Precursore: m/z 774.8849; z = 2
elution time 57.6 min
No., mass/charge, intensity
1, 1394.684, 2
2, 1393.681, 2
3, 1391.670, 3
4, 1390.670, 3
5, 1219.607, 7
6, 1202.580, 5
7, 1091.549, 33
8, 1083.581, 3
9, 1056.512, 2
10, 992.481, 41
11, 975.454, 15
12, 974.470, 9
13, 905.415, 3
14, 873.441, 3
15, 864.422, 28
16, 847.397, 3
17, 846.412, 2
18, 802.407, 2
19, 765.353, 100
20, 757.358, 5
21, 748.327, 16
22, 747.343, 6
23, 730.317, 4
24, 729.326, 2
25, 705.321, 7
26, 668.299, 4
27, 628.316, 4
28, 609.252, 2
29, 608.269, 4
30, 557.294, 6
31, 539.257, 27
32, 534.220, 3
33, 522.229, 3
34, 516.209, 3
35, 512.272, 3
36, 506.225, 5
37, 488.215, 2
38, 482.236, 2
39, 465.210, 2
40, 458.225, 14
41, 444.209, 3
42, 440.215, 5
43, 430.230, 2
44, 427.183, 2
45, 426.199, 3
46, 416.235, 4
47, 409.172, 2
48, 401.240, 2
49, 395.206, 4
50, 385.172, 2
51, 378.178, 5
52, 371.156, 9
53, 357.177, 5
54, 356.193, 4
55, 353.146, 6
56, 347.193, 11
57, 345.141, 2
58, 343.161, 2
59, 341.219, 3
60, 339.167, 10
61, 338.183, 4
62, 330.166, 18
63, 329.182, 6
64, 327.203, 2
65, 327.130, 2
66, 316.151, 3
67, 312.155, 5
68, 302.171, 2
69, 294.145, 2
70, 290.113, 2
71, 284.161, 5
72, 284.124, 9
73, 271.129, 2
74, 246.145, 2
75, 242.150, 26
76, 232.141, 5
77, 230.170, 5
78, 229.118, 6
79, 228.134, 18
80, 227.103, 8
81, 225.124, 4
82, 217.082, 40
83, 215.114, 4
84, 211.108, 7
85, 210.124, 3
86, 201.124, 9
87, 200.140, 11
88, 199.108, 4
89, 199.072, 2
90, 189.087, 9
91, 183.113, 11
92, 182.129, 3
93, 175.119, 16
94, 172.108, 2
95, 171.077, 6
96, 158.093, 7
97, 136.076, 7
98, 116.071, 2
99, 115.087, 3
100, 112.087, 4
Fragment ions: [(175.119, "y1 +R"), (232.141, "y2 +G"), (395.206, "y3 +Y"), (482.236, "y4 +S"), (539.257, "y5 +G"), (668.299, "y6 +E"), (765.353, "y7 +P"), (864.422, "y8 +V"), (992.481, "y9 +Q"), (1091.549, "y10 +V"), (1219.607, "y11 +Q"), (217.082, "b2 +TD"), (330.166, "b3 +L"), (458.225, "b4 +Q"), (557.294, "b5 +V"), (158.093, "y1-NH3"), (215.114, "y2-NH3"), (378.178, "y3-NH3"), (465.210, "y4-NH3"), (522.229, "y5-NH3"), (747.343, "y7-H2O"), (748.327, "y7-NH3"), (846.412, "y8-H2O"), (847.397, "y8-NH3"), (974.470, "y9-H2O"), (975.454, "y9-NH3"), (1202.580, "y11-NH3"), (199.072, "b2-H2O"), (312.155, "b3-H2O"), (440.215, "b4-H2O"), (189.087, "a2"), (302.171, "a3"), (430.230, "a4"), (199.108, "int PE-CO"), (200.140, "int QV-CO"), (201.124, "int DL-CO"), (227.103, "int PE"), (228.134, "int QV"), (229.118, "int DL"), (242.150, "int LQ"), (284.124, "int PEG"), (327.203, "int VQV"), (341.219, "int LQV"), (356.193, "int QVQ"), (357.177, "int DLQ"), (371.156, "int PEGS"), (534.220, "int PEGSY"), (112.087, "imm R-NH3"), (136.076, "imm Y")]
Call: TDLQVQVPEGSYGR (0.99)
Mods: none | Chemical formula: C66H105N19O24 | Calculated monoisotopic mass: 1547.7580 Da | Precursor mass error: -1.8 ppm | Backbone bonds with an ion: 12 of 13 | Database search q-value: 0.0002 | Source protein: Deoxyuridine 5'-triphosphate nucleotidohydrolase (dUTPase, Q9V3I1) | Location: 64-77 | Organism: Drosophila melanogaster | Order taken from the database: T1-D2

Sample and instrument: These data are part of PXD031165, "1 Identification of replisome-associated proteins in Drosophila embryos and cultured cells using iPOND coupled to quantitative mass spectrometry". The sample was taken from Drosophila melanogaster. iPOND (isolation of proteins on nascent DNA) coupled to TMT quantitative proteomics was used to identify replication fork-associated proteins in post-MZT Drosophila embryos and cultured S2 cells. EdU pulse-labelled samples were compared with thymidine chase controls across biological replicates multiplexed in one TMT experiment per system. Conditions of this sample: extract: iPOND streptavidin pull-down of EdU-labelled nascent chromatin; multiplexed conditions: EdU pulse and thymidine chase replicates. Protease: trypsin. Fragmentation mode: HCD.